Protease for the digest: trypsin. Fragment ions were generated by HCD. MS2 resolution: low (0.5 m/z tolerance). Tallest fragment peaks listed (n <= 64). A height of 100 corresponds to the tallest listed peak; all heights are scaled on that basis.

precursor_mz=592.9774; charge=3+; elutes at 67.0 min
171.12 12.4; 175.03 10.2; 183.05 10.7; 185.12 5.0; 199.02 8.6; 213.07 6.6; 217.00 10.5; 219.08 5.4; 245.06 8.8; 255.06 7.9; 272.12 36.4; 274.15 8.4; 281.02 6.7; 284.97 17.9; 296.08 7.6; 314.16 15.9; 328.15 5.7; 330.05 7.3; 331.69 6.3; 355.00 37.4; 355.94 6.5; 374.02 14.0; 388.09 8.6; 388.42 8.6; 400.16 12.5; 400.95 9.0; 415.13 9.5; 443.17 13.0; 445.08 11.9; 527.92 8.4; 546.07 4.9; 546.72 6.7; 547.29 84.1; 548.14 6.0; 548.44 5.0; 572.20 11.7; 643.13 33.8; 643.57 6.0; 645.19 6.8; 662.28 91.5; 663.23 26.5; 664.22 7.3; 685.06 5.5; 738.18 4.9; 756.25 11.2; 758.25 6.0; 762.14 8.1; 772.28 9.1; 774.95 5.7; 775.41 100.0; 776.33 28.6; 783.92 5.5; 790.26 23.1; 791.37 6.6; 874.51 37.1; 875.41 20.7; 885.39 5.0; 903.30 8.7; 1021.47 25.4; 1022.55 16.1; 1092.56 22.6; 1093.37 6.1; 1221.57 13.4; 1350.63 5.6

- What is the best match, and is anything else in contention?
  LPTDEEAFVIDFKPR
Est. probability: 0.99

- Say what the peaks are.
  {"y6": 775.41, "y5": 662.28, "y4": 547.29, "y7": 874.51, "y2": 272.12, "y6 isotope": 776.33, "y5 isotope": 663.23, "y8": 1021.47, "y9": 1092.56, "y7 isotope": 875.41, "y8 isotope": 1022.55, "y10": 1221.57, "b8-H2O 2+": 443.17, "y3": 400.16, "b7": 756.25, "a2": 183.05, "y1": 175.03, "b8": 903.30, "y6 2+": 388.09, "y4 2+": 274.15, "y2-NH3": 255.06, "y5-NH3": 645.19, "y9 2+": 546.72, "y5 2+": 331.69, "y9 isotope": 1093.37, "y4 isotope": 548.14, "y13-H2O 2+": 774.95, "y11": 1350.63, "y13 2+": 783.92, "b8-H2O": 885.39, "b7-H2O": 738.18}

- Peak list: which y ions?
  y1, y2, y3, y4, y5, y6, y7, y8, y9, y10, y11 and y13.

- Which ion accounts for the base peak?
  The m/z 775.41 peak is y6, meaning the last 6 residues (IDFKPR), charge 1+.

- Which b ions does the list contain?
  b7 and b8.

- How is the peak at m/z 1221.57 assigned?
  m/z 1221.57 is due to y10, that is, the last 10 residues (EAFVIDFKPR), charge 1+.